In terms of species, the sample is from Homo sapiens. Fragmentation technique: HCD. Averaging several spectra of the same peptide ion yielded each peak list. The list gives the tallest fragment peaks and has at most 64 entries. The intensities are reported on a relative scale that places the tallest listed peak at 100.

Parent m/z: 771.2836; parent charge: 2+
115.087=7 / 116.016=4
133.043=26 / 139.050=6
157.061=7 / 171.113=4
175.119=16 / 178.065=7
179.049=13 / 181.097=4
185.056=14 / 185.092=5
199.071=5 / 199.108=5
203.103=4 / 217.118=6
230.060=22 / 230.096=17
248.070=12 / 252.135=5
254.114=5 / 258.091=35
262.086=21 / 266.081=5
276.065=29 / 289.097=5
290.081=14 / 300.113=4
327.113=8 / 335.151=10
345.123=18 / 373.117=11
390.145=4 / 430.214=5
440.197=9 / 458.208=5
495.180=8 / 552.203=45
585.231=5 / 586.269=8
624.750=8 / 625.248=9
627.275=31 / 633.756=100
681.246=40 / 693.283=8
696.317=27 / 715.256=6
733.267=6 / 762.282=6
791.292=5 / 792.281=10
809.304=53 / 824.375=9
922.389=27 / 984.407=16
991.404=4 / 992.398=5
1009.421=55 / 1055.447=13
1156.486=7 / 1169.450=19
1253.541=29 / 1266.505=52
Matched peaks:
175.119 → y1+ +R
335.151 → y2+ +C[Carbamidomethyl]
495.180 → y3+ +C[Carbamidomethyl]
552.203 → y4+ +G
681.246 → y5+ +E
809.304 → y6+ +Q
922.389 → y7+ +L
1009.421 → y8+ +S
1169.450 → y9+ +C[Carbamidomethyl]
585.231 → y9++
1266.505 → y10+ +P
633.756 → y10++
276.065 → b2+ +C[Carbamidomethyl]D
373.117 → b3+ +P
733.267 → b6+ +C[Carbamidomethyl]SL
791.292 → y6-H2O+
792.281 → y6-NH3+
991.404 → y8-H2O+
992.398 → y8-NH3+
624.750 → y10-H2O++
625.248 → y10-NH3++
715.256 → b6-H2O+
133.043 → a1+
248.070 → a2+
345.123 → a3+
762.282 → prec-H2O++
230.096 → int(PC[Carbamidomethyl]-CO)
258.091 → int(PC[Carbamidomethyl])
458.208 → int(PC[Carbamidomethyl]SL)
586.269 → int(PC[Carbamidomethyl]SLQ)
Potential peptides: {"C[Carbamidomethyl]DPC[Carbamidomethyl]SLQEGC[Carbamidomethyl]C[Carbamidomethyl]R": 0.99}
Modifications: carbamidomethylation on C1, carbamidomethylation on C4, carbamidomethylation on C10 and carbamidomethylation on C11
Molecular formula: C56H92N20O23S4
Theoretical neutral mass: 1540.5527 Da
Backbone bonds with an ion: 10 of 11
Residues whose order the peaks leave open: C1-D2